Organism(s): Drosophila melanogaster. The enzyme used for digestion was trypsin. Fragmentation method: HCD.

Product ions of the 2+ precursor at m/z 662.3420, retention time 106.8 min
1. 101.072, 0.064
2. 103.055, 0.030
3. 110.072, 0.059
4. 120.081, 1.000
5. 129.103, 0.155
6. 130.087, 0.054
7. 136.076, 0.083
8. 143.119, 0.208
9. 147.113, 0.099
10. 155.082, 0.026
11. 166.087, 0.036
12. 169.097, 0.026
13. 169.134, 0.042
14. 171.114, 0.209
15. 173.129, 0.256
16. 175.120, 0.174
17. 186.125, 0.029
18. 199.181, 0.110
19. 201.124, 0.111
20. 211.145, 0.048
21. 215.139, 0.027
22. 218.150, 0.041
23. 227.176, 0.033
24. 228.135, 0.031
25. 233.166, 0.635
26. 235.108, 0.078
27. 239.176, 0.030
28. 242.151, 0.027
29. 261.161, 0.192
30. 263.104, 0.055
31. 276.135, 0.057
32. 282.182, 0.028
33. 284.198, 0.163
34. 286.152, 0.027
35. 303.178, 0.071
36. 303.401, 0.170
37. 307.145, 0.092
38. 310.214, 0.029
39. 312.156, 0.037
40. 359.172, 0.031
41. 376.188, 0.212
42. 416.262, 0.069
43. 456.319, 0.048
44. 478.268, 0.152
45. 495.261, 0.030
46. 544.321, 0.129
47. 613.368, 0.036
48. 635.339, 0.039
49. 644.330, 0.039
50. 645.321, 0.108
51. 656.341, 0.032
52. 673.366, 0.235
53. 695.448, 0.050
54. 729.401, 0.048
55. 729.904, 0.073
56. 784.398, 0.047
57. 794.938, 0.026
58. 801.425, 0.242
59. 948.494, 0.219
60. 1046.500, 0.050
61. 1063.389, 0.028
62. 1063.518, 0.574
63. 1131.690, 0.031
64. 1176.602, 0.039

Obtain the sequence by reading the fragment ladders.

The precursor has m/z 662.3420 and charge 2+, which gives a neutral mass of 1322.669 Da.

y ions, from the C-terminus, starting at water plus a proton (19.018):
y1 175.120: +156.102 = R
y2 303.178: +128.058 = Q
y3 416.262: +113.084 = L/I
y4 544.321: +128.059 = Q
y5 673.366: +129.045 = E
y6 801.425: +128.059 = Q
y7 948.494: +147.069 = F
y8 1063.518: +115.024 = D
y9 1176.602: +113.084 = L/I
From the final y ion to the full peptide (MH+): 147.07 = F

b ions, from the N-terminus, starting at a proton (1.007):
b2 261.161: +260.154 = a gap (could be F + L/I, in either order)
b3 376.188: +115.027 = D

The peptide that matches is FLDFQEQLQR, with a calculated mass of 1322.662 Da. The steps do not tell L from I, so the letters chosen there are not shown by the ladders.

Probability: 99%
Peak labels:
101.072  imm Q
120.081  imm F
175.120  y1
233.166  a2
235.108  int DF-CO
242.151  int QL
261.161  b2
263.104  int DF
276.135  int FQ
286.152  y2-NH3
303.178  y2
376.188  b3
416.262  y3
544.321  y4
656.341  y5-NH3
673.366  y5
784.398  y6-NH3
801.425  y6
948.494  y7
1046.500  y8-NH3
1063.518  y8
1176.602  y9